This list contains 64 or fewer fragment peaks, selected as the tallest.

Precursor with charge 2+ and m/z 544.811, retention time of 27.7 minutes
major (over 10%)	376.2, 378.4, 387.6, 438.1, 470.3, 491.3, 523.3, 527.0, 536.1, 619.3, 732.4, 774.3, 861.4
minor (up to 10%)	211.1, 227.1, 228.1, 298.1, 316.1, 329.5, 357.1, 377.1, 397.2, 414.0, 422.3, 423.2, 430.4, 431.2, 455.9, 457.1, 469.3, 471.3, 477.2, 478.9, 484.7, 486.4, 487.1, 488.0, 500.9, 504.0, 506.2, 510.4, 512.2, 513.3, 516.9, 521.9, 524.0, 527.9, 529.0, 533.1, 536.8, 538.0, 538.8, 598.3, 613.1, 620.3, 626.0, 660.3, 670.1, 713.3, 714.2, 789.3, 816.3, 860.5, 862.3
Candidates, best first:
1. VQELQDK[TMT6plex]	0.95
Modified residues: a TMT 6/10/11-plex tag on K7; Molecular formula: C44[13C]4H82N11[15N]O16; Calculated monoisotopic mass: 1087.6076 Da; Intensity explained: 32%; Bond coverage: 5 of 6; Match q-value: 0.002; Protein match: Apolipoprotein A-I (APOA1, P15497); Protein positions: 157-163; Neutral mass: 1087.607 Da
Annotation: 376.2 = y1 | 491.3 = y2 | 619.3 = y3 | 732.4 = y4 | 861.4 = y5 | 228.1 = b2 | 357.1 = b3 | 470.3 = b4 | 598.3 = b5 | 713.3 = b6 | 211.1 = b2-17 | 536.1 = precursor-18(2+) | 377.1 = y1+i | 471.3 = b4+i | 620.3 = y3+i | 862.3 = y5+i

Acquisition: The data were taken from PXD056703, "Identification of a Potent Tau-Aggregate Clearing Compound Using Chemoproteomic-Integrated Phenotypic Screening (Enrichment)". The sample is from Homo sapiens. Live SH-SY5Y cells treated with probe (5 µM) ± competitor (25 µM) 30 min; lysis, CuAAC click to biotin-azide, MeOH/CHCl3 precipitation, reduction/alkylation, streptavidin enrichment, on-bead trypsin digestion, TMT labelling, fractionation; Orbitrap Fusion Lumos. Conditions of this sample: strain: SH-SY5Y; material: cell lysate; extract: streptavidin enrichment of probe-labelled proteins. Protein cleavage by trypsin. Acquired on Orbitrap Fusion Lumos with CID. Fragment m/z values are accurate only to about 0.5.